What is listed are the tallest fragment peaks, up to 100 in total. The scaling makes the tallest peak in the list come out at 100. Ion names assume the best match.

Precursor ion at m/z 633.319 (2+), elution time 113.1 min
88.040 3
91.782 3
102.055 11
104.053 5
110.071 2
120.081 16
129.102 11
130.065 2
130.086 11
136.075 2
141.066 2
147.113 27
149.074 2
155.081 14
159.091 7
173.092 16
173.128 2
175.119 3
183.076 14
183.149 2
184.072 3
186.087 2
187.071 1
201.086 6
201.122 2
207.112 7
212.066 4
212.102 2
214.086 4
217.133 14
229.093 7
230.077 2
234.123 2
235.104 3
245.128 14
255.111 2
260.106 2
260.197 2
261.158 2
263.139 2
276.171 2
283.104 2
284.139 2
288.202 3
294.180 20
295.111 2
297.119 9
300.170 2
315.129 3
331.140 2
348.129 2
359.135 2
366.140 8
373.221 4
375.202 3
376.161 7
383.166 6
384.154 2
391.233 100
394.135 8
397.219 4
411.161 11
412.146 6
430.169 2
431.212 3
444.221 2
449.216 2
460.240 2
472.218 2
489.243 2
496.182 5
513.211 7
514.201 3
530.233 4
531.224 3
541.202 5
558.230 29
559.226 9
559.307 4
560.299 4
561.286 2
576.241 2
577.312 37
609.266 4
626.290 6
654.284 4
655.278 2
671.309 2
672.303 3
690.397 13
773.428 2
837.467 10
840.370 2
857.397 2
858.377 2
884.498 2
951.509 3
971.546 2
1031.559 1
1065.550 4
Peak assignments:
- 147.113: y1 +K
- 294.180: y2 +F
- 391.233: y3 +P
- 577.312: y4 +W
- 690.397: y5 +L
- 837.467: y6 +F
- 951.509: y7 +N
- 1065.550: y8 +N
- 201.086: b2 +EA
- 315.129: b3 +N
- 576.241: b5 +NF
- 129.102: y1-18
- 130.086: y1-17
- 276.171: y2-18
- 373.221: y3-18
- 183.076: b2-18
- 297.119: b3-18
- 411.161: b4-18
- 412.146: b4-17
- 558.230: b5-18
- 671.309: b6-18
- 672.303: b6-17
- 857.397: b7-18
- 858.377: b7-17
- 102.055: a1
- 173.092: a2
- 186.087: internal-AN
- 217.133: internal-PF-28
- 229.093: internal-NN
- 245.128: internal-PF
- 261.158: internal-FL
- 284.139: internal-WP
- 300.170: internal-LW
- 375.202: internal-NFL
- 376.161: internal-NNF
- 489.243: internal-NNFL
- 120.081: immonium F
- 159.091: immonium W
Proposed sequence: EANNFLWPFK (confidence 99%)
Elemental formula: C62H84N14O15
Calculated mass: 1264.6241 Da
Backbone bonds with an ion: 8 of 9
Protein match: Large ribosomal subunit protein uL30 (Rpl7, P14148)
Protein's organism: Mus musculus
Residues the ladder does not order: E1-A2

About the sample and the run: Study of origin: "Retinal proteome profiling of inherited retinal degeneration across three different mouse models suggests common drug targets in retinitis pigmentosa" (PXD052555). Sample origin: Mus musculus. Recorded for this sample: material: retina; genotype: Pde6b rd10 homozygous; health: retinitis pigmentosa model; time: postnatal day 38; setting: dark rearing to postnatal day 28, then cyclic light rearing for 9 days; sex: female. The proteins were cleaved with trypsin. The instrument was Q Exactive, and the fragmentation method was HCD.